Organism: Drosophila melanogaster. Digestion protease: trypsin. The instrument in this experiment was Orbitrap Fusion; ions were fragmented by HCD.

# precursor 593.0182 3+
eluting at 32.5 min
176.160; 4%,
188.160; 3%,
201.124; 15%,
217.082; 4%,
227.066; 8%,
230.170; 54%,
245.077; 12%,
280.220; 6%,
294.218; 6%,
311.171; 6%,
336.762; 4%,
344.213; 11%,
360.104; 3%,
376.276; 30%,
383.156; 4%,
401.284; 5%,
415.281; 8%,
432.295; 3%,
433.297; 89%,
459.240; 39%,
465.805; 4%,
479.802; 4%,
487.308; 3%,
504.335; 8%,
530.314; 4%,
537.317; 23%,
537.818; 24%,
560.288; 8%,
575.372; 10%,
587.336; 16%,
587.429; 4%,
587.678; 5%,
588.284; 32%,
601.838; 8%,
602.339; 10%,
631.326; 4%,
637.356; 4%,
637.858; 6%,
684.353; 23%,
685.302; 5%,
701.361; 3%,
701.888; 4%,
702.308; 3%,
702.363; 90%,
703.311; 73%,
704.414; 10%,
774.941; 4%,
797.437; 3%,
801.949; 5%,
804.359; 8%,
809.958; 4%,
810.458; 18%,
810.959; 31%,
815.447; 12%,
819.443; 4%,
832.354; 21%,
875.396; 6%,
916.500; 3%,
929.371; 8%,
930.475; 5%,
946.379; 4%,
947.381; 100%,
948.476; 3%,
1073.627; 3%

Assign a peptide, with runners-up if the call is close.
#1 [TMT6plex]-K[TMT6plex]LEEDEAQK[TMT6plex] (confidence 90%)

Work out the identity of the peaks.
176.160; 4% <unassigned>,
188.160; 3% <unassigned>,
201.124; 15% <unassigned>,
217.082; 4% <unassigned>,
227.066; 8% <unassigned>,
230.170; 54% <whole tag>,
245.077; 12% <unassigned>,
280.220; 6% <unassigned>,
294.218; 6% <b1++>,
311.171; 6% <unassigned>,
336.762; 4% <unassigned>,
344.213; 11% <unassigned>,
360.104; 3% <unassigned>,
376.276; 30% <y1>,
383.156; 4% <unassigned>,
401.284; 5% <unassigned>,
415.281; 8% <b3++>,
432.295; 3% <unassigned>,
433.297; 89% <unassigned>,
459.240; 39% <unassigned>,
465.805; 4% <unassigned>,
479.802; 4% <b4++>,
487.308; 3% <y2-NH3>,
504.335; 8% <y2>,
530.314; 4% <unassigned>,
537.317; 23% <b5++>,
537.818; 24% <b5++ isotope>,
560.288; 8% <unassigned>,
575.372; 10% <y3>,
587.336; 16% <p-NH3+++>,
587.429; 4% <b1>,
587.678; 5% <unassigned>,
588.284; 32% <unassigned>,
601.838; 8% <b6++>,
602.339; 10% <b6++ isotope>,
631.326; 4% <unassigned>,
637.356; 4% <b7++>,
637.858; 6% <b7++ isotope>,
684.353; 23% <unassigned>,
685.302; 5% <unassigned>,
701.361; 3% <unassigned>,
701.888; 4% <unassigned>,
702.308; 3% <unassigned>,
702.363; 90% <unassigned>,
703.311; 73% <unassigned>,
704.414; 10% <y4>,
774.941; 4% <unassigned>,
797.437; 3% <unassigned>,
801.949; 5% <unassigned>,
804.359; 8% <unassigned>,
809.958; 4% <unassigned>,
810.458; 18% <unassigned>,
810.959; 31% <unassigned>,
815.447; 12% <unassigned>,
819.443; 4% <y5>,
832.354; 21% <unassigned>,
875.396; 6% <unassigned>,
916.500; 3% <unassigned>,
929.371; 8% <unassigned>,
930.475; 5% <y6-H2O>,
946.379; 4% <unassigned>,
947.381; 100% <unassigned>,
948.476; 3% <y6>,
1073.627; 3% <b5>

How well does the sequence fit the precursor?
Taking 593.0152 as the calculated m/z, the error equals +5.1 ppm.

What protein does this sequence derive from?
deoxyribose-phosphate aldolase (Dera, Q7K209), residues 318 to 326 (not unique: other genes encoding it, 1).

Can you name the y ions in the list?
y1, y2, y3, y4, y5 and y6.

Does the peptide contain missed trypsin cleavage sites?
No cut occurred after K1, so the count is 1.